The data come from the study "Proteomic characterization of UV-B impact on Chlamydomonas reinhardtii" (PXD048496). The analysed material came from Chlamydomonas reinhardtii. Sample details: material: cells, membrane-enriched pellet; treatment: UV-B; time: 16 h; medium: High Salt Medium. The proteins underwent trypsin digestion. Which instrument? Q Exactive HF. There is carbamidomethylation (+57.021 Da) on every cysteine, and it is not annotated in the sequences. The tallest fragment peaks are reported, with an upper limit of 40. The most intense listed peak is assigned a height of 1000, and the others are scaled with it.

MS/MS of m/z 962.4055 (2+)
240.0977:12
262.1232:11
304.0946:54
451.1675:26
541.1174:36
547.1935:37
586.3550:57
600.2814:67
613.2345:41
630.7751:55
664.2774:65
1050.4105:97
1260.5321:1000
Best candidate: (fo)-M(ox)QFNVPIAGHGDCYDR
ID confidence: 40%
Measured neutral mass: 1922.796 Da
Peak labels: 240.0977 b2-CH4SO | 304.0946 b2 | 451.1675 b3 | 547.1935 b4-H2O | 600.2814 b5-CH4SO | 613.2345 y4 | 630.7751 y11 2+ | 664.2774 b5 | 1050.4105 y9 | 1260.5321 y11